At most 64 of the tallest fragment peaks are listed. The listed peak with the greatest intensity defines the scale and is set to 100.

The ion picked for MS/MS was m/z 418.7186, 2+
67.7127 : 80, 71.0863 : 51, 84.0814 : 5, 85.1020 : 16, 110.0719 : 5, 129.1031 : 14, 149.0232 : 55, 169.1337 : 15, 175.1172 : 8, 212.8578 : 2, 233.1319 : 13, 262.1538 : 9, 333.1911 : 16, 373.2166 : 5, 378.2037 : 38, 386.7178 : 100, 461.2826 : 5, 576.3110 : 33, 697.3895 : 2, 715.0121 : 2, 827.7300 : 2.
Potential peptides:
1. M(+15.99)LDKASR (0.99)
Formula: C33H61N11O12S; Calculated mass: 835.4222 Da; Explained intensity: 40%; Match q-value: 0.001; Protein: Major outer membrane lipoprotein (oprI, Q88KG8); Residues: 76-82
Fragment annotation: 84.0814 is immonium K-NH3 | 175.1172 is y1 | 233.1319 is a2 | 262.1538 is y2 | 333.1911 is y3 | 386.7178 is p-CH4SO^2+ | 461.2826 is y4 | 576.3110 is y5

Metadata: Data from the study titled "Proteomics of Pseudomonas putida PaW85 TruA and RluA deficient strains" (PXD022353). This sample is of Pseudomonas putida KT2440 origin. Sample conditions: strain: PaW85 (KT2440 isogenic); material: whole cells; genotype: wild type; medium: M9 glucose + casamino acids; time: mid-log phase. Digested with trypsin. Instrument for these spectra: LTQ Orbitrap XL.